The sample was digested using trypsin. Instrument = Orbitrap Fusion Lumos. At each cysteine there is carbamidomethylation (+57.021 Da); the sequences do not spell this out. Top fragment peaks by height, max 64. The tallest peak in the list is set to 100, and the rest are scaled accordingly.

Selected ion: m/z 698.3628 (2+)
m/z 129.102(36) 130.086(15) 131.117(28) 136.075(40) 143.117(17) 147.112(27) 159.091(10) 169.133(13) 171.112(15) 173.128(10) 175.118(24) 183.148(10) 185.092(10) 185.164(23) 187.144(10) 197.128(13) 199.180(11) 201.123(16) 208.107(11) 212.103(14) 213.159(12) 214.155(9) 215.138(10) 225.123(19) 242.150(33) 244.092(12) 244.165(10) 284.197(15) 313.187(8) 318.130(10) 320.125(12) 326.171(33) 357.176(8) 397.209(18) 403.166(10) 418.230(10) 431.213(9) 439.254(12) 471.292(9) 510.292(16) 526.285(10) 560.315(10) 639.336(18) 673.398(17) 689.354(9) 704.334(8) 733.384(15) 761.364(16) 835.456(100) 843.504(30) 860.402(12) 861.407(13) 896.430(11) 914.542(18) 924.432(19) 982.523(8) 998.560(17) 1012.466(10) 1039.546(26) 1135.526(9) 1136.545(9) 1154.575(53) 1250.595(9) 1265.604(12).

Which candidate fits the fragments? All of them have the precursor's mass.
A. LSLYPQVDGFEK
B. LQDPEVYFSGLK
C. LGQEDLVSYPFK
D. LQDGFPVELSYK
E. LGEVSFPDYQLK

Which one? D, LQDGFPVELSYK.

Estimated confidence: 99%
Fragment ions: y1 at 147.112; y3 at 397.209; y4 at 510.292; y5 at 639.336; y7 at 835.456; y7^2 at 418.230; y8 at 982.523; y9 at 1039.546; y10 at 1154.575; b2 at 242.150; b3 at 357.176; y1-18 at 129.102; y1-17 at 130.086; y11-17 at 1265.604; b2-17 at 225.123; a2 at 214.155; parent-18^2 at 689.354; internal-DGF at 320.125; internal-PVE at 326.171; internal-PVEL at 439.254; internal-PVELS at 526.285; immonium Y at 136.075